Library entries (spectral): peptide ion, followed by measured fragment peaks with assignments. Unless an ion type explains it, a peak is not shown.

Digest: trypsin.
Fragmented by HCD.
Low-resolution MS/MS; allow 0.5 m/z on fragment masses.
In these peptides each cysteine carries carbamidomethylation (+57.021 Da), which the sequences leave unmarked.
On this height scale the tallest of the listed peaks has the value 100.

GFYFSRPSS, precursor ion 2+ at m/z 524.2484
[120.07:55] = imm(F) | [136.04:100] = imm(Y) | [175.10:2] = y2-18 | [177.09:58] = a2 | [205.04:10] = b2 | [290.09:15] = y3 | [368.09:3] = b3 | [446.21:8] = y4 |
[533.25:51] = y5 | [534.22:9] = y5 13C | [662.34:6] = y6-18 | [680.31:71] = y6 | [681.31:22] = y6 13C | [758.29:3] = b6 | [825.35:3] = y7-18 | [843.33:45] = y7 |
[844.31:18] = y7 13C
Certainty: 99%